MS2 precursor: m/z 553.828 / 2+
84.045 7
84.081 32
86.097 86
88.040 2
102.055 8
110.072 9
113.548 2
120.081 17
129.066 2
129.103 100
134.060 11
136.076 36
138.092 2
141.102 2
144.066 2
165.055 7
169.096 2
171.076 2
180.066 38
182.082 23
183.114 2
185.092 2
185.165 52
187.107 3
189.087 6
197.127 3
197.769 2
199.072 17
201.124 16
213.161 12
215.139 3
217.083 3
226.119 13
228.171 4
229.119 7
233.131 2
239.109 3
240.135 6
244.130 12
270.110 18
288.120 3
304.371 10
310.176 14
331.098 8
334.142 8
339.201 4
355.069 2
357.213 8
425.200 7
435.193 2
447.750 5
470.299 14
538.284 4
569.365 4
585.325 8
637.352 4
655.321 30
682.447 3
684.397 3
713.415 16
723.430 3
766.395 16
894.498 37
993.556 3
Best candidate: IVKEVIDKY - secure, 99%
Modified residues: none; Molecular formula: C52H87N11O15; Monoisotopic mass: 1105.6383 Da; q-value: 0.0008; Precursor neutral mass: 1105.641 Da; Residues whose order the peaks leave open: none
Fragment matches: {"immonium E-18": 84.045, "immonium K-17": 84.081, "immonium L/I": 86.097, "immonium D": 88.040, "immonium E": 102.055, "immonium Y": 136.076, "y1": 182.082, "a2": 185.165, "int EV-28": 201.124, "b2": 213.161, "int VK": 228.171, "int EV": 229.119, "int DK": 244.130, "y2": 310.176, "int VKE-18": 339.201, "int VKE": 357.213, "y3": 425.200, "y7^2": 447.750, "b4": 470.299, "y4": 538.284, "b5": 569.365, "y5": 637.352, "b6": 682.447, "y6": 766.395, "y7": 894.498, "y8": 993.556}

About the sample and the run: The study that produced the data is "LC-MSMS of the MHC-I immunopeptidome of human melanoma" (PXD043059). organism=Homo sapiens. The sample: extract: MHC class I immunoprecipitated peptides. The peptides were analyzed without enzymatic digestion. Spectra were acquired on orbitrap.